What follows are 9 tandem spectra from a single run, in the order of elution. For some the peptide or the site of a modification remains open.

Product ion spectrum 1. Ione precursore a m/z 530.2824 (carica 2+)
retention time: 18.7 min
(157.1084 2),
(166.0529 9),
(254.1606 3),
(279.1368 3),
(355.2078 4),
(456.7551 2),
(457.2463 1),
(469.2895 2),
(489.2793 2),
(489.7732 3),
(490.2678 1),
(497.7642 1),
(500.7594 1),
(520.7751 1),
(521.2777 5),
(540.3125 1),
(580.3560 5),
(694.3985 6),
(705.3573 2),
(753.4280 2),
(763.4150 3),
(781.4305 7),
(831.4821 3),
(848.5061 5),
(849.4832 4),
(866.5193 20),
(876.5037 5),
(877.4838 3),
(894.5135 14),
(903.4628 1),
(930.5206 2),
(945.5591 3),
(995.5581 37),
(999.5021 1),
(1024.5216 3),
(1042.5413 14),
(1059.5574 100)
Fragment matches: y1 166.0529; b2 254.1606; y2 279.1368; b3 355.2078; parent-H2O 2+ 521.2777; internal-PKNSL 540.3125; b5 580.3560; b6 694.3985; y6 705.3573; b7-H2O 763.4150; b7 781.4305; a8 866.5193; b8-H2O 876.5037; b8-NH3 877.4838; b8 894.5135; y8 903.4628; parent 1059.5574
Rank 1: RPTPKNSLM(+15.99) (99%)
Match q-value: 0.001
Measured neutral mass: 1058.550 Da

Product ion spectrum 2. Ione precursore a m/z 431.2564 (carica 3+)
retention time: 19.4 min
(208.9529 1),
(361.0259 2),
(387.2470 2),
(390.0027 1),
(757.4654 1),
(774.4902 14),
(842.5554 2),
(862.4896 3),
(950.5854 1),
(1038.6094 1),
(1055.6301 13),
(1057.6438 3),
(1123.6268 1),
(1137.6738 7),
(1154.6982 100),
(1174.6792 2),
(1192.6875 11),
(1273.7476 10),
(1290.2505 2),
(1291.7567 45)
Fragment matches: y9 1057.6438; y10-NH3 1137.6738; y10 1154.6982; b10 1174.6792; parent 1291.7567
Rank 1: HPAREKVLRSV (90%)
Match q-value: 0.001
Measured neutral mass: 1290.747 Da

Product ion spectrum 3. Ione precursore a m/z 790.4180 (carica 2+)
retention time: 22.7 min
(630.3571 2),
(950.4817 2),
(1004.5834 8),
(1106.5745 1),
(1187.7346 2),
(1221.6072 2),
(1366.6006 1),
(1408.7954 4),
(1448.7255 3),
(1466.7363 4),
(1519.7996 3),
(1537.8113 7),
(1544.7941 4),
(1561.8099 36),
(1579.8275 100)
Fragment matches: y5 630.3571; b8 950.4817; b9 1106.5745; b10 1221.6072; b12 1448.7255; parent 1579.8275
Rank 1: APRPREQDRDVQL (90%)
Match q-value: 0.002
Measured neutral mass: 1578.821 Da

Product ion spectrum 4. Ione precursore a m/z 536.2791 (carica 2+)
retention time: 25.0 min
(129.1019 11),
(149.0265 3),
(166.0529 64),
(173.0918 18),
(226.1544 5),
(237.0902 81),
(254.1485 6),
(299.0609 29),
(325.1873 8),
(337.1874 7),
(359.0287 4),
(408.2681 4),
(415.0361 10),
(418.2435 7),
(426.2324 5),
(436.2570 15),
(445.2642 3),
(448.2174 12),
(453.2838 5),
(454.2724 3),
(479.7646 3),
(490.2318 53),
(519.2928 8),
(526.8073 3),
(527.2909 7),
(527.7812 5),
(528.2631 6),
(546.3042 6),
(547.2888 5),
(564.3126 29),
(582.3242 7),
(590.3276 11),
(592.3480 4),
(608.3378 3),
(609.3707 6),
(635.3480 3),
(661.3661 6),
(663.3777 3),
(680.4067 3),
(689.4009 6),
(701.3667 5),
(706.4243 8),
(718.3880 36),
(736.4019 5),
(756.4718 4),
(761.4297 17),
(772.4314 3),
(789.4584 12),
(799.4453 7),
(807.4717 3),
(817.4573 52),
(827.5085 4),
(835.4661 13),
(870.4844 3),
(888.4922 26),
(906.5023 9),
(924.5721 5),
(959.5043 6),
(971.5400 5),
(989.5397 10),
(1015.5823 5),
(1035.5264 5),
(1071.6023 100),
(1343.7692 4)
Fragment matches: y1 166.0529; y2-CH4SO 173.0918; internal-PK 226.1544; y2 237.0902; internal-PGV 254.1485; internal-VQP 325.1873; b3-H2O 337.1874; y5-CH4SO 426.2324; b4-H2O 436.2570; internal-PKVQ 453.2838; y5 490.2318; b5-H2O 564.3126; b5 582.3242; b6-H2O 661.3661; b7-H2O 718.3880; b7 736.4019; a8 807.4717; b8-H2O 817.4573; b8 835.4661; b9-H2O 888.4922; b9 906.5023
Rank 1: EPKVQPGVAM(+15.99) (99%)
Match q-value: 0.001
Measured neutral mass: 1070.544 Da

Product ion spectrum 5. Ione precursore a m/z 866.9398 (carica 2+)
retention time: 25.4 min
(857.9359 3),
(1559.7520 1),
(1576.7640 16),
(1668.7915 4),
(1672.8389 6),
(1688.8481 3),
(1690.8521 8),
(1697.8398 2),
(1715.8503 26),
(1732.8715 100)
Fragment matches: parent-H2O 2+ 857.9359; parent 1732.8715
Rank 1: VTRYIYNREEYAR (60%)
Measured neutral mass: 1731.865 Da

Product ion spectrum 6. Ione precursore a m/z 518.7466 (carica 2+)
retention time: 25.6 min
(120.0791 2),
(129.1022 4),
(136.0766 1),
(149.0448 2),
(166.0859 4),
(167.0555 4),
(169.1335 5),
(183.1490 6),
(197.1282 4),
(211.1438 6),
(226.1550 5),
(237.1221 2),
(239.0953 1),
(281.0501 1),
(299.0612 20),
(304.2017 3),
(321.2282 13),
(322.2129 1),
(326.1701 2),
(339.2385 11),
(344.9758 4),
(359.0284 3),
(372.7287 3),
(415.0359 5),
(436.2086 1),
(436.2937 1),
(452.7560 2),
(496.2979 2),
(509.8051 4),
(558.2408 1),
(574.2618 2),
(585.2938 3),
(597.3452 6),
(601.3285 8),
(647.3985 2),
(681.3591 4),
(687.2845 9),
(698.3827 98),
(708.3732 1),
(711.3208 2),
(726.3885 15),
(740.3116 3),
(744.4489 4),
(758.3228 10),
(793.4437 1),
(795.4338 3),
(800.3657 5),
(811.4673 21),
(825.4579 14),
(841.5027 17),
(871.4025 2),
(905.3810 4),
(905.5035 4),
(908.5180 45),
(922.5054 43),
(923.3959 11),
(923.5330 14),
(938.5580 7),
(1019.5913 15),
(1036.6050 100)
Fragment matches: imm(F) 120.0791; y1 166.0859; a2 183.1490; b2 211.1438; y2 237.1221; b3 326.1701; b8 2+ 436.2086; y5 574.2618; y6 711.3208; b7 800.3657; b8 871.4025; y8-H2O 905.3810; y8 923.3959
Rank 1: IPDHHAEAF (90%)
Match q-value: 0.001
Measured neutral mass: 1035.479 Da

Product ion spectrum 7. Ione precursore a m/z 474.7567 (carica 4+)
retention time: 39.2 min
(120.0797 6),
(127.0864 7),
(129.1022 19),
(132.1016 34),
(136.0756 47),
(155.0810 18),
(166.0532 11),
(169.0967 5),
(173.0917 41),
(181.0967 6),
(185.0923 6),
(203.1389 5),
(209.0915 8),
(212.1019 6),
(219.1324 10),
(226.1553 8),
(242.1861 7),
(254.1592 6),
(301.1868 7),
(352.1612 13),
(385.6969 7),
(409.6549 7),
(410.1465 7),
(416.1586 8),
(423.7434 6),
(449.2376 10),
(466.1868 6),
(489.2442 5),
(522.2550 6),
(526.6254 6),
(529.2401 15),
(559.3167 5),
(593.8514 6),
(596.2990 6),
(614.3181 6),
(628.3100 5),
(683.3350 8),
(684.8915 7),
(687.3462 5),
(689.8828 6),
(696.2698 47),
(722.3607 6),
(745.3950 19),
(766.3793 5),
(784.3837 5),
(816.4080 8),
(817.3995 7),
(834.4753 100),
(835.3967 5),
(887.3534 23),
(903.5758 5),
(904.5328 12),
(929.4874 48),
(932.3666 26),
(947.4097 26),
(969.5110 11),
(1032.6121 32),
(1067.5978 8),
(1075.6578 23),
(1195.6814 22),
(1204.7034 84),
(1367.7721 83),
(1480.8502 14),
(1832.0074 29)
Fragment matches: imm(Y) 136.0756; y2-H2O 155.0810; y2 173.0917; y3 301.1868; b4-CH4SO 352.1612; b4 416.1586; y14 4+ 423.7434; b5 529.2401; y10-H2O 2+ 593.8514; b10 2+ 596.2990; b6-CH4SO 628.3100; y9 1075.6578; y10 1204.7034; y11 1367.7721; y12 1480.8502
Rank 1: M(+15.99)GPNIYELRTYKLKPG (90%)
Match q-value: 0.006
Measured neutral mass: 1894.998 Da

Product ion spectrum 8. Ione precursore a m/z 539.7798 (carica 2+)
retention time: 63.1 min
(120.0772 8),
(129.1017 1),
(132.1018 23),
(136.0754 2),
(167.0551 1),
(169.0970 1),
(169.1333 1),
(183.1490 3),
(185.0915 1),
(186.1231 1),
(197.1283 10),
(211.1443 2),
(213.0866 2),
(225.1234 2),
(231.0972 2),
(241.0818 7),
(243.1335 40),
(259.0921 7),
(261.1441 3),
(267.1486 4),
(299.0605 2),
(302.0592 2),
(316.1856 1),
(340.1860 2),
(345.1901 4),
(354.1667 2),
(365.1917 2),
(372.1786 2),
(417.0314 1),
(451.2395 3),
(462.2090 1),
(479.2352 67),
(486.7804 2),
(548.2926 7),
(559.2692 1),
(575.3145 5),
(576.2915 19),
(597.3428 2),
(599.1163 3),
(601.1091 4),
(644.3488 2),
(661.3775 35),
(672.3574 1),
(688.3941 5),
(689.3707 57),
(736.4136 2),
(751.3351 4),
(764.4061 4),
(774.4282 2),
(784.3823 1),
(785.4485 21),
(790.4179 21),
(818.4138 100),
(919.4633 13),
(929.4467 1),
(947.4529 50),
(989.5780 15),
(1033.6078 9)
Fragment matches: y1 132.1018; internal-PL-CO 183.1490; internal-PL 211.1443; internal-EE-CO 231.0972; internal-EE-H2O 241.0818; y2-H2O 243.1335; internal-EE 259.0921; y2 261.1441; internal-PLE 340.1860; b6 2+ 345.1901; b3 365.1917; y3-H2O 372.1786; a4 451.2395; b4-NH3 462.2090; b4 479.2352; a5 548.2926; b5 576.2915; a6 661.3775; b6 689.3707; a7 790.4179; b7 818.4138; a8 919.4633; b8-H2O 929.4467; b8 947.4529
Rank 1: (-17.03)-QPRNPLEEL (99%)
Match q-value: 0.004
Measured neutral mass: 1077.545 Da

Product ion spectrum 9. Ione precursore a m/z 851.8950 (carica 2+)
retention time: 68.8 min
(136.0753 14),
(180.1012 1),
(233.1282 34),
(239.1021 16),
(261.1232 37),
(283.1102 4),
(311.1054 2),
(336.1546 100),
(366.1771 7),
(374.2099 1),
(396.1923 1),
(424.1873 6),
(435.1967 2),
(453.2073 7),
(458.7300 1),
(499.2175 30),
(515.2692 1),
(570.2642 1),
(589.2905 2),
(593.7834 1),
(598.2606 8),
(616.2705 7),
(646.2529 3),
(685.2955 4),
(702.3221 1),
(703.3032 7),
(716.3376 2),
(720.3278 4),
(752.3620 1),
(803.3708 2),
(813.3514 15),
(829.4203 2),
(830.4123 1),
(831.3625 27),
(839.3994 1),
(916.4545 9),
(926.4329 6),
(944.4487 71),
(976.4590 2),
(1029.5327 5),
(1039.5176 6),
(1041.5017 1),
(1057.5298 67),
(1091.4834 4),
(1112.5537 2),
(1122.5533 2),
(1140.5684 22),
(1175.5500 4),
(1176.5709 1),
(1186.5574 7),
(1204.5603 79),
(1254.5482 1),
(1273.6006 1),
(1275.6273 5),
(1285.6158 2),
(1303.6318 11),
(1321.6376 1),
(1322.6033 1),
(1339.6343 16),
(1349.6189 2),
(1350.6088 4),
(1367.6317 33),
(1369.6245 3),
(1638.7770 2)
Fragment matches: imm(Y) 136.0753; internal-YP-CO 233.1282; y2 239.1021; internal-YP 261.1232; internal-M(+15.99)Y-CO 283.1102; internal-M(+15.99)Y 311.1054; y3 336.1546; b3 366.1771; internal-LLM(+15.99) 374.2099; internal-LM(+15.99)Y 424.1873; b4-H2O 435.1967; b4 453.2073; y4 499.2175; b10-H2O 2+ 593.7834; b5-H2O 598.2606; b5 616.2705; y5 646.2529; b6-H2O 685.2955; b6 703.3032; a7 803.3708; b7-H2O 813.3514; b7 831.3625; a8 916.4545; b8-H2O 926.4329; b8 944.4487; a9 1029.5327; b9-H2O 1039.5176; b9 1057.5298; b10-CH4SO 1140.5684; a10 1176.5709; b10-H2O 1186.5574; b10 1204.5603; y11-CH4SO 1273.6006; b11-CH4SO 1303.6318; a11 1339.6343; b11-H2O 1349.6189; b11-NH3 1350.6088; b11 1367.6317
Rank 1: DLHSYSQLLM(+15.99)YPYG (99%)
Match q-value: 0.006
Measured neutral mass: 1701.775 Da

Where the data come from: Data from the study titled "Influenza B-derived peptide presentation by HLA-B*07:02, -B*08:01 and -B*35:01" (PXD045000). The sample comes from Homo sapiens. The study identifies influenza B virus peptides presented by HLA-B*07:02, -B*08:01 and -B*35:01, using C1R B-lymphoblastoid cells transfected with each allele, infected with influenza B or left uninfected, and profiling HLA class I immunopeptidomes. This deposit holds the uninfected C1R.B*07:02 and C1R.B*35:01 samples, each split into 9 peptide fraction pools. The analysis was done without digesting the sample with a protease. Acquisition was done on Q Exactive.